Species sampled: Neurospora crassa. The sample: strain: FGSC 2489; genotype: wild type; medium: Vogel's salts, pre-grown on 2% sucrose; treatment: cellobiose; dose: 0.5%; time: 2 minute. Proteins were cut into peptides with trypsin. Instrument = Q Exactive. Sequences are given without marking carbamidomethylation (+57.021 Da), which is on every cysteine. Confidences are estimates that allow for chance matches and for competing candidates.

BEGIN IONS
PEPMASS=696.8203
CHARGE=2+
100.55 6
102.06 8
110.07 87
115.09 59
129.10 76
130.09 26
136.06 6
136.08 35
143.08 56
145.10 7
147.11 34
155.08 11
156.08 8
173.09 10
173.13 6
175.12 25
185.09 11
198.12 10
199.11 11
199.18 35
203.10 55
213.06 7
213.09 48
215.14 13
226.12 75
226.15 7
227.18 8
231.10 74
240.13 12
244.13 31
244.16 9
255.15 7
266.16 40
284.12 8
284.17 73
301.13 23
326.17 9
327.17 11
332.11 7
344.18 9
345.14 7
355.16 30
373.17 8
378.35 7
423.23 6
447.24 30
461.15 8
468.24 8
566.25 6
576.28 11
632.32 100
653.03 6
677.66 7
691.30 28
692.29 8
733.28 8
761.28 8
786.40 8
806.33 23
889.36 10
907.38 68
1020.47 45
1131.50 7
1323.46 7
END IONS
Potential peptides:
- AATELTDDEYHK (confidence 99%)
Theoretical neutral mass: 1391.6205 Da
Precursor mass error: +4.0 ppm
Matched intensity: 75%
Protein match: ferroxidase (NCU09754, Q7S0W3)
Location: 76-87
Neutral mass: 1391.626 Da
What each peak is: {"imm(E)": 102.06, "imm(H)": 110.07, "a2": 115.09, "y1-H2O": 129.10, "y1-NH3": 130.09, "imm(Y)": 136.08, "b2": 143.08, "int(AT-CO)": 145.10, "y1": 147.11, "int(AT-H2O)": 155.08, "int(AT)": 173.09, "int(TE-CO)": 203.10, "int(TE-H2O)": 213.09, "int(LT)": 215.14, "b3-H2O": 226.12, "int(TE)": 231.10, "b3": 244.13, "y2-H2O": 266.16, "y2": 284.17, "int(YH)": 301.13, "int(TEL-H2O)": 326.17, "int(TDD)": 332.11, "int(TEL)": 344.18, "b4-H2O": 355.16, "b4": 373.17, "y3": 447.24, "int(TDDE)": 461.15, "b5-H2O": 468.24, "y9-H2O++": 566.25, "y4": 576.28, "y5": 691.30, "y6": 806.33, "y7": 907.38, "y8": 1020.47, "y9-H2O": 1131.50}